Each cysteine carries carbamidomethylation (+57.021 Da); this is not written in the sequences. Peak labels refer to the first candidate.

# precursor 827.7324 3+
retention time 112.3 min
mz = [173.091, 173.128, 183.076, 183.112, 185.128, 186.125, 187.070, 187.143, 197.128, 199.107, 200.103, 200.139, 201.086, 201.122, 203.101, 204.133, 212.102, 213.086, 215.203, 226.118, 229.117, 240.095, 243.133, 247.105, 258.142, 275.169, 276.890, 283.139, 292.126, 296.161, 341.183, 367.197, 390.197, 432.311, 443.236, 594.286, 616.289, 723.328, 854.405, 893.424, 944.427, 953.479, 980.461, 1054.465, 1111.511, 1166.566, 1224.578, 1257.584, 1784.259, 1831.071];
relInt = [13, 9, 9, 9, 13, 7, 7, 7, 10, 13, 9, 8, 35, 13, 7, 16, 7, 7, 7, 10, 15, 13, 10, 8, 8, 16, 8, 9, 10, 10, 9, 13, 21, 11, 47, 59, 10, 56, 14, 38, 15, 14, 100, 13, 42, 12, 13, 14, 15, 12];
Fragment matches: y2 +GK = 204.133, y3 +A = 275.169, y4 +D = 390.197, y6 +GF = 594.286, y7 +E = 723.328, y9 +GI = 893.424, y10 +S = 980.461, y11 +M = 1111.511, y12 +L = 1224.578, b2 +EA = 201.086, b11 = 1257.584, y2-H2O = 186.125, y3-NH3 = 258.142, b2-H2O = 183.076, b3-H2O = 296.161, b4-H2O = 367.197, a2 = 173.091, int(AI) = 185.128, int(EG) = 187.070, int(AQ) = 200.103, int(EL) = 243.133
Sequence: EAIAQEKTEQELMSGIEGFDAGK 0.90
Modified residues: none | Molecular formula: C105H169N27O40S | Calculated monoisotopic mass: 2480.1741 Da | Precursor error: +0.5 ppm | Share of listed intensity explained: 60% | Cleavages seen: 10 of 22 | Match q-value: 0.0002 | From protein: Thymosin beta (MEDL_22125, A0A8S3RLW7) | Residues: 41-63 | Neutral mass: 2480.175 Da | Order not shown by the fragments: E1-A2, I3-E11, G15-I16, G18-F19, G22-K23

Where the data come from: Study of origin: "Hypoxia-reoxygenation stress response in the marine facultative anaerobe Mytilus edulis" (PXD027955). The sample originates from Mytilus edulis. Sample details: material: digestive gland mitochondria; extract: phosphoprotein enrichment; treatment: hypoxia-reoxygenation (10 min anoxia, 15 min reoxygenation). Proteins were cut into peptides with trypsin. Spectra from Q Exactive.